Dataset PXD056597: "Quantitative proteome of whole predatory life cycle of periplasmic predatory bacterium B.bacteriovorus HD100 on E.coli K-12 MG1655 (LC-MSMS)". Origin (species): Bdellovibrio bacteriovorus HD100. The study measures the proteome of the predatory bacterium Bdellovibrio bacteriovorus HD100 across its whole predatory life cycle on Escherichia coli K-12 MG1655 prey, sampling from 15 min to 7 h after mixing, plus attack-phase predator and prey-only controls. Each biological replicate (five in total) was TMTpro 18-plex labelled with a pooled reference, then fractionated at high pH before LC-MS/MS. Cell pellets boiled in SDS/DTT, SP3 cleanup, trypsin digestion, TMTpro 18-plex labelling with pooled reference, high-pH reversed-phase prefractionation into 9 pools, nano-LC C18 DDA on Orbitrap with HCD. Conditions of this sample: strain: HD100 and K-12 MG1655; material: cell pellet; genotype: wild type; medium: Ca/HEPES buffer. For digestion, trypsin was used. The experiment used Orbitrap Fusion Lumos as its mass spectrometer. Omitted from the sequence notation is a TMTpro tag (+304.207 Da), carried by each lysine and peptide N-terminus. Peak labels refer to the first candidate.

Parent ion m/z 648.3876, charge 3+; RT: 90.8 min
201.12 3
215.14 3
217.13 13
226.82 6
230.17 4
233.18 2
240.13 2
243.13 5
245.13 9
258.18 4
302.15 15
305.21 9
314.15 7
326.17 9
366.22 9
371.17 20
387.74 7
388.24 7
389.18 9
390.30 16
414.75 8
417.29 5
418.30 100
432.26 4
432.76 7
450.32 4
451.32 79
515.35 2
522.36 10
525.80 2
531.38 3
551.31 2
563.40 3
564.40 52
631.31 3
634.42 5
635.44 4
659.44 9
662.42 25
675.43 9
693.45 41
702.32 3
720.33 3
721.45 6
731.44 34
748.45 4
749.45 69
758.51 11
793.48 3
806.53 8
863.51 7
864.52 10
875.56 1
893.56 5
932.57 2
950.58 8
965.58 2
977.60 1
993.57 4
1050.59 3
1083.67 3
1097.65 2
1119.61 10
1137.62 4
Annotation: 418.30 (b1+) | 451.32 (y1+) | 749.45 (b4+) | 564.40 (y2+) | 693.45 (y3+) | 731.44 (b4-H2O+) | 662.42 (b3+) | 390.30 (a1+) | 302.15 (int(PFG)) | 217.13 (int(PF-CO)) | 1119.61 (b8-H2O+) | 305.21 (cleaved tag) | 245.13 (int(PF)) | 389.18 (int(SPFG)) | 675.43 (y3-H2O+) | 950.58 (y6+) | 806.53 (y4+) | 721.45 (a4+) | 634.42 (a3+) | 893.56 (y5+) | 243.13 (int(LE)) | 1137.62 (b8+) | 993.57 (b6+) | 631.31 (int(PFGSLE)) | 215.14 (int(LE-CO)) | 1050.59 (b7+) | 201.12 (int(SL)) | 932.57 (y6-H2O+) | 1097.65 (y7+) | 965.58 (a6+) | 515.35 (b2+) | 875.56 (y5-H2O+)
Matches: {"IPFSPFGSLEIK": "99%"}
Modified residues: only the fixed ones
Chemical formula: C81[13C]14H149N15[15N]4O23
Matched intensity: 75%
Bonds covered: 11 of 11
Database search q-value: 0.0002
Protein: Putative Flp pilus-assembly TadG-like N-terminal domain-containing protein (Bd0148, Q6MRD9)
Location: 386-397